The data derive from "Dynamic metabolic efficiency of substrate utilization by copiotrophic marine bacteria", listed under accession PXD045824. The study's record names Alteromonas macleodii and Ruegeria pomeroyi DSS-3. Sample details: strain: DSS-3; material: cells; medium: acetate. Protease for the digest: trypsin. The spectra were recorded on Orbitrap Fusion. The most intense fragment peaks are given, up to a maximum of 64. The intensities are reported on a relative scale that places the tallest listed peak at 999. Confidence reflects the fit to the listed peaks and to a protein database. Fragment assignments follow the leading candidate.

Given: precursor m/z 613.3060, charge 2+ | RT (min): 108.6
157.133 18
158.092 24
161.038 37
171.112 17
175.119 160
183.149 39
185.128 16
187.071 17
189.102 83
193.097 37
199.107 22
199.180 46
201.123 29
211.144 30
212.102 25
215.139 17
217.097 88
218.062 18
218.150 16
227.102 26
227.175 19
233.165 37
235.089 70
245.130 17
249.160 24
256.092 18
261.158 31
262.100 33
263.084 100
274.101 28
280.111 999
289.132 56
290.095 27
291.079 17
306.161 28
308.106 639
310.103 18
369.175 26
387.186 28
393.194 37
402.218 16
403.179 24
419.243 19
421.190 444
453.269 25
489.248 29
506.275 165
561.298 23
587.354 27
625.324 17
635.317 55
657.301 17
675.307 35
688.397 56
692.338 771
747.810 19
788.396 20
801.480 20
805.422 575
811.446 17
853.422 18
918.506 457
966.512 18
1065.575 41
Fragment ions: y1 175.12 | y2 306.16 | y3 419.24 | y4 506.28 | y5 635.32 | y6 692.34 | y7 805.42 | y8 918.51 | y9 1065.58 | b2 308.11 | b3 421.19 | y1-NH3 158.09 | y2-NH3 289.13 | y3-NH3 402.22 | y4-NH3 489.25 | y6-NH3 675.31 | y7-NH3 788.40 | b2-H2O 290.10 | b3-H2O 403.18 | a2 280.11 | a3 393.19 | internal IG 171.11 | internal GE 187.07 | internal LI-CO 199.18 | internal SL 201.12 | internal LI 227.18 | internal FL-CO 233.17 | internal LM 245.13 | internal GES-H2O 256.09 | internal FL 261.16 | internal GES 274.10 | internal IGES 387.19
Best candidate: C[Carbamidomethyl]FLIGESLMR (99%)
Calculated monoisotopic mass: 1224.5995 Da
Share of listed intensity explained: 83%
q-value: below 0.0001
From protein: Indole-3-glycerol phosphate synthase (trpC, Q5LRH7)
Position in protein: 240-249
Species: Ruegeria pomeroyi
Neutral mass: 1224.597 Da
Order not fixed by the main ion series: none